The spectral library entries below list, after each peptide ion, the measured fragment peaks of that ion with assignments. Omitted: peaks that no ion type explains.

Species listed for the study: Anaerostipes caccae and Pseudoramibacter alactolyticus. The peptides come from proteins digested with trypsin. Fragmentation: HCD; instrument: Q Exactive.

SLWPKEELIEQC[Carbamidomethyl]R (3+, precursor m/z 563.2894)
<peaks>
1. 1204.614   15 y9
2. 1076.508   66 y8
3. 983.518   13 b8
4. 947.464   13 y7
5. 870.432   11 b7
6. 818.421   19 y6
7. 744.366   19 y11^2
8. 705.334   56 y5
9. 651.332   36 y10^2
10. 602.803   28 y9^2
11. 597.325   25 int(PKEEL)
12. 592.250   100 y4
13. 484.246   14 b4
14. 463.210   39 y3
15. 335.149   13 y2
16. 243.134   8 int(EL)
17. 227.175   11 int(LI)
18. 226.155   18 int(PK)
19. 215.139   15 int(EL-CO)
20. 201.123   26 b2
21. 199.180   32 int(LI-CO)
22. 183.114   9 b2-H2O
23. 175.119   46 y1
24. 173.129   100 a2
25. 159.092   90 imm W
</peaks>
Probability: 0.99

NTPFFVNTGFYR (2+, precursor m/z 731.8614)
<peaks>
1. 1247.621   99 y10
2. 1150.569   42 y9
3. 1003.500   100 y8
4. 856.431   51 y7
5. 839.398   6 y7-NH3
6. 757.361   63 y6
7. 722.856   7 precursor-H2O^2
8. 643.326   20 y5
9. 624.313   24 y10^2
10. 542.269   16 y4
11. 491.268   7 int(PFFV)
12. 392.196   31 int(PFF)
13. 338.182   12 y2
14. 295.142   6 b3-H2O
15. 216.097   23 b2
16. 199.070   4 b2-NH3
17. 188.103   41 a2
18. 175.119   27 y1
19. 136.076   24 imm Y
20. 120.081   44 imm F
</peaks>
Probability: 0.99